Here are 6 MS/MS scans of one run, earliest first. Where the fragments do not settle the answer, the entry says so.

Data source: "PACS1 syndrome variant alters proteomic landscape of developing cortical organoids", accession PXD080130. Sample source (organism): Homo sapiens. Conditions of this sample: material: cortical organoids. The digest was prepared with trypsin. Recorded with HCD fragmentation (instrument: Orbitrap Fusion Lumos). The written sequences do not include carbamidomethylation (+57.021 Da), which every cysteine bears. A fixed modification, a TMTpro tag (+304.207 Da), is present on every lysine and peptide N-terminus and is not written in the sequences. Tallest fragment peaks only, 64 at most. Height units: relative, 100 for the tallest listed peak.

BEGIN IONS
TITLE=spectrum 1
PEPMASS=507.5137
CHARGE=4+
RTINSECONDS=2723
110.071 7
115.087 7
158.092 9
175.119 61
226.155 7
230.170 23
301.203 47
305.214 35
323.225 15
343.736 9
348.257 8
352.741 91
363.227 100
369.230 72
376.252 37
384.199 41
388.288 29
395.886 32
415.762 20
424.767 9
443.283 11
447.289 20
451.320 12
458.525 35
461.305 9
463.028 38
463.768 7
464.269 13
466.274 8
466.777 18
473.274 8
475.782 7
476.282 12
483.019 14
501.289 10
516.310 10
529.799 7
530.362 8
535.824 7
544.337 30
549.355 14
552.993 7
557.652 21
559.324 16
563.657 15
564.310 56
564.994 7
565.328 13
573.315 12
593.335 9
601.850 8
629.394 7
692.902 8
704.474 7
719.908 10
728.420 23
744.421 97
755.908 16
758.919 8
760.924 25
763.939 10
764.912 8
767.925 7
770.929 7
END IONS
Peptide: AAS(ph)LDTRGS(ph)PKR, probable
Modified residues: phosphorylation on S3 and phosphorylation on S9
Theoretical neutral mass: 2026.0259 Da
Source protein: Voltage-dependent calcium channel beta subunit-associated regulatory protein (CBARP, Q8N350)
Order taken from the database: S3-D5, T6-S9, P10-K11
Assignments: 744.421 b5-H3PO4, 352.741 y3²⁺, 175.119 y1, 376.252 b1, 305.214 intact tag, 395.886 y7³⁺, 544.337 y7-H3PO4²⁺, 447.289 b2, 415.762 y5-H3PO4²⁺, 483.019 precursor-H3PO4⁴⁺, 516.310 b3-H3PO4, 501.289 b7-H3PO4²⁺, 158.092 y1-NH3, 348.257 a1, 601.850 y8-H3PO4²⁺, 704.474 y3, 629.394 b4-H3PO4, 529.799 b8-H3PO4²⁺

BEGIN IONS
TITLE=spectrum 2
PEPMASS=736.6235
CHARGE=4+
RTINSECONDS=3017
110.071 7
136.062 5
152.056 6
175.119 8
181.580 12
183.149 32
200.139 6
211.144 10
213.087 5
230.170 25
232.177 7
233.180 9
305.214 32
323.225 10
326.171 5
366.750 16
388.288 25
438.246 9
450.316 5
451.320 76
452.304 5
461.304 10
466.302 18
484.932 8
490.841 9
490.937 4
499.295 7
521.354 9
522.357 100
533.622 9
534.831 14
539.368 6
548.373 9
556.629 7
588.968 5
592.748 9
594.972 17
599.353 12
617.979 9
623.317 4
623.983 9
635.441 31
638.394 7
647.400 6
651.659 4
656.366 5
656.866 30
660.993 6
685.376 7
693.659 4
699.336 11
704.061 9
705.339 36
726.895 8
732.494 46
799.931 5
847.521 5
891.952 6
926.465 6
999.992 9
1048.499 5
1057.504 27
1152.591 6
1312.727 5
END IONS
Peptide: GHKHEDGT(ph)QSDSEDPLAK, uncertain; alternatively GHKHEDGTQS(ph)DSEDPLAK, uncertain; alternatively GHKHEDGTQSDS(ph)EDPLAK, outside chance
Source protein: Centrosomal protein of 170 kDa protein B (CEP170B, Q9Y4F5)
Assignments (top candidate): 522.357 y2, 451.320 y1, 732.494 y4, 183.149 internal PL-CO, 305.214 intact tag, 635.441 y3, 656.866 b6²⁺, 1057.504 b14-H3PO4²⁺, 466.302 b3²⁺, 366.750 y4²⁺, 534.831 b4²⁺, 599.353 b5²⁺, 211.144 internal PL, 438.246 b6³⁺, 999.992 b13-H3PO4²⁺, 726.895 b8-H3PO4²⁺, 499.295 b2, 685.376 b7²⁺, 110.071 immonium H, 891.952 b11-H3PO4²⁺, 326.171 internal DPL, 213.087 internal DP, 1312.727 b6, 847.521 y5

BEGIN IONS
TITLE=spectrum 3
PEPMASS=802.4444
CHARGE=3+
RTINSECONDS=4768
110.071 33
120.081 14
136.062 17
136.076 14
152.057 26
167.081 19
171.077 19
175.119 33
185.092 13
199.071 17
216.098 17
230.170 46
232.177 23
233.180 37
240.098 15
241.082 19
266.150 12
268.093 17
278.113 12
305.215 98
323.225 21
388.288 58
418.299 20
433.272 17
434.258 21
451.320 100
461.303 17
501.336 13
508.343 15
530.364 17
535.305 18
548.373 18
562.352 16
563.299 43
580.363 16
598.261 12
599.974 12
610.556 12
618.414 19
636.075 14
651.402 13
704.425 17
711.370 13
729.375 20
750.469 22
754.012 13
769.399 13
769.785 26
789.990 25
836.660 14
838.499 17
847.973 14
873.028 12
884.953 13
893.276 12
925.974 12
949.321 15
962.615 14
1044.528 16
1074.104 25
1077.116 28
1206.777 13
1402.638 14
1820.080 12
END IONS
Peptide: EEPS(ph)PVKAEVAEK, secure
Modified residues: phosphorylation on S4
Theoretical neutral mass: 2404.3072 Da
Source protein: Microtubule-associated protein 1B (MAP1B, P46821)
Order taken from the database: P3-S4, P5-E9
Assignments: 451.320 y1, 305.215 intact tag, 563.299 b2, 769.785 precursor-H3PO4³⁺, 789.990 y9²⁺, 750.469 y4, 434.258 b1, 729.375 b4-H3PO4, 535.305 a2, 562.352 y2-H2O, 580.363 y2, 651.402 y3, 873.028 y11-H3PO4²⁺

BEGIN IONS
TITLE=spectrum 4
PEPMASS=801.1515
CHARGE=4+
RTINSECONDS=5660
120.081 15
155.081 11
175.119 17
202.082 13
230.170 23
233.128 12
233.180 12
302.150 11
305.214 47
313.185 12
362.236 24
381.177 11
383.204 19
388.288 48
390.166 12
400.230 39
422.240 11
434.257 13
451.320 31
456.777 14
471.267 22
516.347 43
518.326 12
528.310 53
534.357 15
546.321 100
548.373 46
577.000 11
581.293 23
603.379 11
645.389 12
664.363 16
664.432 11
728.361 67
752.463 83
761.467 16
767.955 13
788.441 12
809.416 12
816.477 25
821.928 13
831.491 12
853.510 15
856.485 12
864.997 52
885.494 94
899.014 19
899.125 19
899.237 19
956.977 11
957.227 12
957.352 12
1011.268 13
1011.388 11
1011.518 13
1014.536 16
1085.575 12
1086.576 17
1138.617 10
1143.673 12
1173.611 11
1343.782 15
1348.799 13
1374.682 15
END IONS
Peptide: GPSPPLNGNILSCSPDRRS(ph)PS(ph)PK, outside chance; alternatively GPSPPLNGNILS(ph)CS(ph)PDRRSPSPK, outside chance; alternatively GPSPPLNGNILSCS(ph)PDRRSPS(ph)PK, outside chance; alternatively GPSPPLNGNILSCS(ph)PDRRS(ph)PSPK, outside chance
Assignments (top candidate): 546.321 b3, 528.310 b3-H2O, 305.214 intact tag, 548.373 y2, 451.320 y1, 362.236 b1, 853.510 b6, 518.326 a3, 422.240 internal PPLN, 1138.617 b9

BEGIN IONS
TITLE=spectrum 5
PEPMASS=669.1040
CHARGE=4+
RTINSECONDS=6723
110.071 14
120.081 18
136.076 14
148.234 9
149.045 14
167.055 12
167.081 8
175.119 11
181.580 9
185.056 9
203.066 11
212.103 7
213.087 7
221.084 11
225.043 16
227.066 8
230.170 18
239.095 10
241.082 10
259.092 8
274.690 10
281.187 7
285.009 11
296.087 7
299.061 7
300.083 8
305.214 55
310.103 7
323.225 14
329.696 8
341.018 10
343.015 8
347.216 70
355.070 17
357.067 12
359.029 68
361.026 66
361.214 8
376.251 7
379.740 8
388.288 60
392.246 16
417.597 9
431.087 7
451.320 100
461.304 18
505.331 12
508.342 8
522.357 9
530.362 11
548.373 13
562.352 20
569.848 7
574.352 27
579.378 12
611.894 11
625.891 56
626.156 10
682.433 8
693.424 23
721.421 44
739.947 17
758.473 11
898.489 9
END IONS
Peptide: SLS(ph)FPKLDSDDSNQK, secure
Modified residues: phosphorylation on S3
Theoretical neutral mass: 2672.3880 Da
Source protein: Ubiquitin-associated protein 1 (UBAP1, Q9NZ09)
Order taken from the database: S3-S12
Assignments: 451.320 y1, 347.216 y3²⁺, 625.891 b6-H3PO4²⁺, 305.214 intact tag, 721.421 b4-H3PO4, 574.352 b3-H3PO4, 693.424 y3, 562.352 y2-NH3, 120.081 immonium F, 739.947 b8-H3PO4²⁺, 392.246 b1, 505.331 b2, 579.378 y2, 758.473 internal PKLD, 898.489 b11-H3PO4²⁺, 682.433 b7-H3PO4²⁺

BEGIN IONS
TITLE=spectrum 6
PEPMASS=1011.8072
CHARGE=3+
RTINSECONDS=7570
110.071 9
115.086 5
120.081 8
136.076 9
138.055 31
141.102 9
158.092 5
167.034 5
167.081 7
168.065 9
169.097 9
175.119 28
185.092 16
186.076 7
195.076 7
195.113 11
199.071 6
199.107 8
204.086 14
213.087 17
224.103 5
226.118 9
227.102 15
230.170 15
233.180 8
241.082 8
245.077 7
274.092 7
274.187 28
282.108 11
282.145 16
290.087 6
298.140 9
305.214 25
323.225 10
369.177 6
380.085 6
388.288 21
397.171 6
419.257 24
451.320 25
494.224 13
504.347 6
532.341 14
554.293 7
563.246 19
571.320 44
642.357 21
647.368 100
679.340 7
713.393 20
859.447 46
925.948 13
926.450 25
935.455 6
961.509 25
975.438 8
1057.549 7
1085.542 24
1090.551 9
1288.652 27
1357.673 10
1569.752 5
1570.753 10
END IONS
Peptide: NLDPDPEPPSPDS(ph)PTETFAAPAEVR, probable
Modified residues: phosphorylation on S13
Theoretical neutral mass: 3032.3977 Da
Source protein: Spindlin interactor and repressor of chromatin-binding protein (SPINDOC, Q9BUA3)
Order taken from the database: P4-D5, P6-E7, P8-S13, P14-T15, T17-F18, P21-E23
Assignments: 647.368 b3, 859.447 b5, 571.320 y5, 175.119 y1, 274.187 y2, 1288.652 y12, 926.450 y18-H3PO4²⁺ 13C, 305.214 intact tag, 961.509 y9, 1085.542 b7, 419.257 b1, 642.357 y6, 713.393 y7, 213.087 internal DP, 185.092 internal PS, 282.145 internal PPS, 227.102 internal PE, 532.341 b2, 925.948 y18-H3PO4²⁺, 494.224 internal PPSPD, 195.113 internal PP, 1357.673 y13-H3PO4, 1570.753 y15-H3PO4 13C, 298.140 internal PAE, 1090.551 y10, 169.097 internal AP, 141.102 internal AP-CO, 120.081 immonium F, 199.107 internal PT, 167.081 internal PS-H2O, 679.340 y13-H3PO4²⁺, 554.293 y5-NH3, 1057.549 a7, 504.347 a2, 369.177 internal APAE, 397.171 internal PSPD, 380.085 internal PDS(ph), 1569.752 y15-H3PO4, 158.092 y1-NH3